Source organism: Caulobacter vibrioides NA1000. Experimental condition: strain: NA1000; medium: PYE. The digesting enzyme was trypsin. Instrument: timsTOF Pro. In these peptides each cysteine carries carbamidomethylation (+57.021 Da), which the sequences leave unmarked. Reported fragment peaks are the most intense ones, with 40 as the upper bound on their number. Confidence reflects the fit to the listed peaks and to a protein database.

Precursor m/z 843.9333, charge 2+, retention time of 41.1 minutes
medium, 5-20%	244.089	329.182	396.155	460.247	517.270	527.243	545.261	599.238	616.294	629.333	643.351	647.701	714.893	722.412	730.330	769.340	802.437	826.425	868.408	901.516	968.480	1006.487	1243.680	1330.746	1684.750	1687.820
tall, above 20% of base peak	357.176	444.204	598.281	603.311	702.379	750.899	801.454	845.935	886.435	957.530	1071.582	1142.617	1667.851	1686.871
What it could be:
1) DAGLSTANGVVVDLEAR | 0.99
Mods: none | Calculated monoisotopic mass: 1685.8584 Da | Precursor mass error: -3.8 ppm | Cleavages seen: 10 of 16 | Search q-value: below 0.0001 | Protein match: Phenylpropionate dioxygenase ferredoxin reductase subunit (CCNA_03640, A0A0H3CFH7) | Species: Caulobacter vibrioides | Neutral mass: 1685.852 Da
Peak identities:
603.311 y5
702.379 y6
801.454 y7
957.530 y9
1071.582 y10
1142.617 y11
1243.680 y12
750.899 y15²⁺
244.089 b3
357.176 b4
444.204 b5
545.261 b6
616.294 b7
730.330 b8
886.435 b10
527.243 b6-H2O
598.281 b7-H2O
769.340 b9-H2O
868.408 b10-H2O
968.480 b11-NH3
329.182 a4
1686.871 precursor